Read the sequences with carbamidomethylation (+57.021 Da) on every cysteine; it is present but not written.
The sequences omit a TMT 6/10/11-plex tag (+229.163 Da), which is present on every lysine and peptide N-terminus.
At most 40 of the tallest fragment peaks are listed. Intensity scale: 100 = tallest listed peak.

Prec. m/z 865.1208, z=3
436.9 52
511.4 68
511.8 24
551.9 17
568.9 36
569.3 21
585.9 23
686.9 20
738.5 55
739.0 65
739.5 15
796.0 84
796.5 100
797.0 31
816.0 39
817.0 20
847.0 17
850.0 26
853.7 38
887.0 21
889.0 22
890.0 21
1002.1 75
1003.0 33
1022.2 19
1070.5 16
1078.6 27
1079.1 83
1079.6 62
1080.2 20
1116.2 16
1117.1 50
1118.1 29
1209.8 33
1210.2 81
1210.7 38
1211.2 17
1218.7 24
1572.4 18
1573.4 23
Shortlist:
1) DTLQEAN[Deamidated]DILNNLKDFDR | 60%
2) DTLQEANDILNN[Deamidated]LKDFDR | 20%
3) DTLQEANDILN[Deamidated]NLKDFDR | 15%
These differ only in where the modification sits.
Protein's organism: Homo sapiens
Peak assignments for the leading candidate: 436.9 (y3) | 511.4 (y6++) | 551.9 (y4) | 569.3 (y12+++) | 686.9 (b4) | 739.0 (y10++) | 796.5 (y11++) | 816.0 (b5) | 817.0 (b5 13C) | 853.7 (y12++) | 887.0 (b6) | 889.0 (y13++) | 1002.1 (b7) | 1003.0 (b7 13C) | 1022.2 (y6) | 1079.1 (b15++) | 1116.2 (y17-H2O++ or y17-NH3++) | 1117.1 (b8) | 1118.1 (b8 13C) | 1210.2 (b17++) | 1573.4 (y11-H2O)

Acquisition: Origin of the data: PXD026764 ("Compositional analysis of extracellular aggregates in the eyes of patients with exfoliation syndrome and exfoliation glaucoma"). The biological material was derived from Homo sapiens. Capsules decellularized, lysed in SDS, S-trap trypsin digestion, TMT 11-plex labeling, pH 9 reversed-phase step elution by ACN percentage, then low-pH C18 nanoLC on Orbitrap Fusion with MS3 reporter detection. Recorded for this sample: material: lens capsule; fraction: 21% acetonitrile elution step. The peptides result from digestion with trypsin. Which instrument and fragmentation? Orbitrap Fusion and CID. Low-resolution MS/MS; allow 0.5 m/z on fragment masses.